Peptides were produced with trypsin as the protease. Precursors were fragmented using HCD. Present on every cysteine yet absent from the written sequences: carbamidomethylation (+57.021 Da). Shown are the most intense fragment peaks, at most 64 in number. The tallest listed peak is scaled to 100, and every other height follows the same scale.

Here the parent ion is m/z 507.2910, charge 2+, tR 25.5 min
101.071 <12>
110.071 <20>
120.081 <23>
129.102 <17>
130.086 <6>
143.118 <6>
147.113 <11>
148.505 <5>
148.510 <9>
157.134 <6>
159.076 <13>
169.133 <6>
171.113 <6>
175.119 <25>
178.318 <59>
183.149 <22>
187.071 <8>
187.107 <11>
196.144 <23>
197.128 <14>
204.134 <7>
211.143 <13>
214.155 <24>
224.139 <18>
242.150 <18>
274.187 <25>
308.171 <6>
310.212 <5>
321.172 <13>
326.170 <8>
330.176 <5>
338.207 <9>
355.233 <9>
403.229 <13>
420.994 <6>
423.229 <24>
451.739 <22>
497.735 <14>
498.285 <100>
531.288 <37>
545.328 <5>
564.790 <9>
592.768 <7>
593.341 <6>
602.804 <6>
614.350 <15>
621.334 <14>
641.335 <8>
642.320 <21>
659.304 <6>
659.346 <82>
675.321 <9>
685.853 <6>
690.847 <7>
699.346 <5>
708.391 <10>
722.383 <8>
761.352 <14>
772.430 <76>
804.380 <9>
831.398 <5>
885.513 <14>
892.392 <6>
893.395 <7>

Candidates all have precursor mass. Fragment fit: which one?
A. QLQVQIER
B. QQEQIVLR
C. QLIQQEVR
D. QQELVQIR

The answer is C. Matched b and y fragment ions: 4 for A, 2 for B, 10 for C and 2 for D.

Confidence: very high
Ions assigned: 498.29 (precursor-H2O++) | 659.35 (y5) | 772.43 (y6) | 531.29 (y4) | 274.19 (y2) | 175.12 (y1) | 214.16 (a2) | 642.32 (y5-NH3) | 242.15 (b2) | 224.14 (b2-H2O) | 885.51 (y7) | 321.17 (y5-H2O++) | 403.23 (y3) | 101.07 (a1) | 338.21 (b3-NH3) | 355.23 (b3) | 641.34 (y5-H2O) | 722.38 (b6-H2O) | 593.34 (b5-H2O) | 330.18 (y5++)
Probable co-eluting peptide: IGHYEVLGK, 2+, precursor 508.28. Ions: 147.11 (y1) | 171.11 (b2) | 204.13 (y2) | 308.17 (b3) | 545.33 (y5) | 699.35 (b6) | 708.39 (y6)